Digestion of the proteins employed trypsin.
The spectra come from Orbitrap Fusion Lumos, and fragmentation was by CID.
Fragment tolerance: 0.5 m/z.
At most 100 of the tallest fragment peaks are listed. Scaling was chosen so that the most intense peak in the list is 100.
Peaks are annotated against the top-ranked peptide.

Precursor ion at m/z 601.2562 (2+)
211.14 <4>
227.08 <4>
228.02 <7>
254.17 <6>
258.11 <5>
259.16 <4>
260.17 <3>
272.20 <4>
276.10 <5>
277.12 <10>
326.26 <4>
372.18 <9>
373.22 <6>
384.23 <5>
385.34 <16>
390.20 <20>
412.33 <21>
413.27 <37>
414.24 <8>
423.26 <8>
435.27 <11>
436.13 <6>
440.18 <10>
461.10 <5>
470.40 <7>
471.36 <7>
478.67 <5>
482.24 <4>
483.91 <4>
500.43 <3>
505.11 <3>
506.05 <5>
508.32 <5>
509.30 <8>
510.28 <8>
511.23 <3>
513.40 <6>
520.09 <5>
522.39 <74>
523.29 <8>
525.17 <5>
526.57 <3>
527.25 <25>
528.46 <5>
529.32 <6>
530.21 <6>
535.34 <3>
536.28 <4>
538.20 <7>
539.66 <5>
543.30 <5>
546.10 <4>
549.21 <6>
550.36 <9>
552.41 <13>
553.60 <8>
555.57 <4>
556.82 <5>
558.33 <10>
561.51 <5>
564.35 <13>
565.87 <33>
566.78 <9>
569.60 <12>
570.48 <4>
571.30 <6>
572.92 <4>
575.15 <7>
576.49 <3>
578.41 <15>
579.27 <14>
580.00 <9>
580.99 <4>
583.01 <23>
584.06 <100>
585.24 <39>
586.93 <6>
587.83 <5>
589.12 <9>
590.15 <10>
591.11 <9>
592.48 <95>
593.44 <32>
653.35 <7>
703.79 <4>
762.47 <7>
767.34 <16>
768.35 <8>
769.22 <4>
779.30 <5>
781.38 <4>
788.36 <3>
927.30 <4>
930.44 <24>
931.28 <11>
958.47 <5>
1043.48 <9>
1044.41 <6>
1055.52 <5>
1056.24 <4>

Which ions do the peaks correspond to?
276.10 y2 | 423.26 y3 | 538.20 y4 | 653.35 y5 | 767.34 y6 | 930.44 y7 | 1043.48 y8 | 522.39 y8^2 | 565.87 y9^2 | 272.20 b3 | 435.27 b4 | 549.21 b5 | 779.30 b7 | 1055.52 b9 | 254.17 b3-H2O | 592.48 prec-H2O^2 | 768.35 y6 M+1 | 931.28 y7 M+1 | 1044.41 y8 M+1

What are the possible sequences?
ASLM(+31.99)NDDFEK, 0.90

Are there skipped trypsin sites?
None.

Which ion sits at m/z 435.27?
The ion b4 accounts for m/z 435.27: the first 4 residues (ASLM), charge 1+.